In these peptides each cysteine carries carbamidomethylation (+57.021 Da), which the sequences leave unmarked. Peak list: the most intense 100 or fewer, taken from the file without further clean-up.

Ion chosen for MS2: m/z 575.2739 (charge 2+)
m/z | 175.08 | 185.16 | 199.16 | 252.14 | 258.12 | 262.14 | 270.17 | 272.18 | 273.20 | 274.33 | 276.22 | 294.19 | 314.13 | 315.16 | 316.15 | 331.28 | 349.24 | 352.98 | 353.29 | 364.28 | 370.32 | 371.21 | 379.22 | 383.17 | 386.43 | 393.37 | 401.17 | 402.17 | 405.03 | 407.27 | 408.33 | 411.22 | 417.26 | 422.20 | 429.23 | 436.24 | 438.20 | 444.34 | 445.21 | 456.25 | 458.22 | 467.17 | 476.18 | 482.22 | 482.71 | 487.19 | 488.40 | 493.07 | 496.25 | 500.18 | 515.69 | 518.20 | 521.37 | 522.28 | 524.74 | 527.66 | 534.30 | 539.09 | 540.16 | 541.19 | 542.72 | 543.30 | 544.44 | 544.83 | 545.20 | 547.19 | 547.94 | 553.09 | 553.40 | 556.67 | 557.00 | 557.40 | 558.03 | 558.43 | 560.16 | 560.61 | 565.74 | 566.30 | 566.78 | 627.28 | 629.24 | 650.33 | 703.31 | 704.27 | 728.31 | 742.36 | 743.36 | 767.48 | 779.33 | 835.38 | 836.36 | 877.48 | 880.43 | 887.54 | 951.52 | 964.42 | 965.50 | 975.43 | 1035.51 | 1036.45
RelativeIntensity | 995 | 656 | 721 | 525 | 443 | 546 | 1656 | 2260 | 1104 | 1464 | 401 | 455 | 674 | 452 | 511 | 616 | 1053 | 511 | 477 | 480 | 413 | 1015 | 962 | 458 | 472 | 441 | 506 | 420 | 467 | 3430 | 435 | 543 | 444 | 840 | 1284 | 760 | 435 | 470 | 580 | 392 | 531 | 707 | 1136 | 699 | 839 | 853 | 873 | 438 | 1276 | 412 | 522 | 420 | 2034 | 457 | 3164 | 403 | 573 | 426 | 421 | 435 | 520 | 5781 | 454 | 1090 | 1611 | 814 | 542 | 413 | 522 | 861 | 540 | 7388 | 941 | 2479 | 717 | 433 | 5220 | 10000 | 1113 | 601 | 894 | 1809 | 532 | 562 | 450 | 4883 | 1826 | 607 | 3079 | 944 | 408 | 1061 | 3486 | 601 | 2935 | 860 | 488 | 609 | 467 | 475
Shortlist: {"TPATEEVM(+15.99)QK": "confident, 99%"}
Modified residues: oxidation on M8
Elemental formula: C47H80N12O19S
Theoretical neutral mass: 1148.5383 Da
Explained intensity: 32%
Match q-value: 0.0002
Protein match: Uncharacterized protein (AB1Y20_020855, A0AB34JUR4)
Organism: Prymnesium parvum
Order not shown by the fragments: M8-K10
Assigned peaks:
199.16  b2
252.14  b3-H2O
258.12  y2-NH3
270.17  b3
353.29  b4-H2O
371.21  b4
422.20  y3
476.18  y8++
482.22  b5-H2O
500.18  b5
521.37  y4
522.28  y4 13C
524.74  y9++
566.30  precursor-H2O++
629.24  b6
650.33  y5
728.31  b7
779.33  y6
880.43  y7
951.52  y8
975.43  a9

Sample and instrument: Sample from Prymnesium parvum. Sample conditions: strain: 12B1; material: lyophilized cell pellet; extract: tryptic peptides (urea/SDS lysate). The digest was prepared with trypsin. Tandem mass spectra were obtained on Orbitrap Fusion by means of CID fragmentation. Expect fragment mass errors of up to 0.5 m/z.